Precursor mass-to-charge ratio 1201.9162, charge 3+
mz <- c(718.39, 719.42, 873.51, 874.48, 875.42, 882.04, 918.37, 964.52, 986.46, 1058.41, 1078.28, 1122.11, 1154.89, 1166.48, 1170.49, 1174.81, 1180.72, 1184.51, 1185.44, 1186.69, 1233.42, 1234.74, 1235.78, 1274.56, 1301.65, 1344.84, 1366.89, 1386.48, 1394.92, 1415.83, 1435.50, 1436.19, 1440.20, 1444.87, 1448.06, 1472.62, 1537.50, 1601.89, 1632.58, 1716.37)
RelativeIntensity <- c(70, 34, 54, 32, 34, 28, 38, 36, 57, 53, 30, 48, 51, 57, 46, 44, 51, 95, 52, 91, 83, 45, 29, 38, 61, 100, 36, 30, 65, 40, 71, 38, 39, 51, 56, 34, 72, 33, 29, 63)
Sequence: unknown
Measured neutral mass: 3602.727 Da

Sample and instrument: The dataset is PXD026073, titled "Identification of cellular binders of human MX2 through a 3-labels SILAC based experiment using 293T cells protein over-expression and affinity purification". The sample was sourced from Homo sapiens. Sample conditions: strain: 293T; material: cell lysate; extract: streptavidin affinity purification. Digestion protease: trypsin. For these measurements the instrument was LTQ Orbitrap Velos. Fragment m/z values are accurate only to about 0.5.